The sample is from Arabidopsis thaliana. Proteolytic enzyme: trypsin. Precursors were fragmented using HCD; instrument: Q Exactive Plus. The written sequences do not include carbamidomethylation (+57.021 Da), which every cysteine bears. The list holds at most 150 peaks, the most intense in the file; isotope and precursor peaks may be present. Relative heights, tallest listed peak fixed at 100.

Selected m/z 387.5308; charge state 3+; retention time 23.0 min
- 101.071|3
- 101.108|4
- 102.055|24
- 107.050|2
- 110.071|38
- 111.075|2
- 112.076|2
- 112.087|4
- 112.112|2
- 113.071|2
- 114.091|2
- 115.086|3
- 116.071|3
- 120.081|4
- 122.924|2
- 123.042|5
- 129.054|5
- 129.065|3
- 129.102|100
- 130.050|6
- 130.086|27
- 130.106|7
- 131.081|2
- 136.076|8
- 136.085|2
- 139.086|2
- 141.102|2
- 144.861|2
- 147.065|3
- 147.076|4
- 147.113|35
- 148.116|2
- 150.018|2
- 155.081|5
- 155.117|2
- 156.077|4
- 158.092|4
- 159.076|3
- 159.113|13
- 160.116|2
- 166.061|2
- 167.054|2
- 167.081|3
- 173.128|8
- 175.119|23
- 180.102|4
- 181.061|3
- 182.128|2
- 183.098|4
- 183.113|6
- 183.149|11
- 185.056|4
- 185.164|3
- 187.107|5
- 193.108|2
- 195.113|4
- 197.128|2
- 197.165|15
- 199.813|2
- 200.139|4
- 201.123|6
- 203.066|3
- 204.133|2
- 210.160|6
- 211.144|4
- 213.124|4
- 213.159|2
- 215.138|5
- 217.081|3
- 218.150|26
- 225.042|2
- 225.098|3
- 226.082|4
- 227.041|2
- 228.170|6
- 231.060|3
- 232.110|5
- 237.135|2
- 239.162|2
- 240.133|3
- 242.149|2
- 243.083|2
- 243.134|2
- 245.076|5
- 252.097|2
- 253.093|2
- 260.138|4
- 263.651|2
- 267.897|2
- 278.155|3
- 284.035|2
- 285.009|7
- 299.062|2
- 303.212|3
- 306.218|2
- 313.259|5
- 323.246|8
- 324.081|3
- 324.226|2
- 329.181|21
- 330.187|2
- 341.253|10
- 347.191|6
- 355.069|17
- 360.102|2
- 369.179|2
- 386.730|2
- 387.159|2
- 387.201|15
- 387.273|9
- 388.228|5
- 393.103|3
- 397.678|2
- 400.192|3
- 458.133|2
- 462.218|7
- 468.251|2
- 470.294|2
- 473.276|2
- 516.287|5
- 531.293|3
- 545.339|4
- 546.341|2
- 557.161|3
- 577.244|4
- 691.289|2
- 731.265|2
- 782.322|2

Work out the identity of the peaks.
101.108 a1
102.055 immonium E
129.102 y1-H2O
130.086 y1-NH3
130.106 y1-H2O iso1
147.113 y1
148.116 y1 iso1
200.139 y2-H2O
201.123 y2-NH3
210.160 b2-H2O
211.144 b2-NH3
218.150 y2
228.170 b2
313.259 a3
323.246 b3-H2O
324.226 b3-NH3
329.181 y3-H2O
330.187 y3-H2O iso1
341.253 b3
347.191 y3
360.102 DDE internal
462.218 y4
470.294 b4
577.244 y5
691.289 y6

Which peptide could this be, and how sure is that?
KVLENDDEAK 0.99

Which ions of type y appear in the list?
y1, y2, y3, y4, y5 and y6.

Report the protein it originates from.
MDIS1-interacting receptor like kinase 2 (MIK2, Q8VZG8), residues 863 to 872 (not unique: other genes encoding it, 4).

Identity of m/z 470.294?
Peak at m/z 470.294, assigned b4: the first 4 residues (KVLE), charge 1+.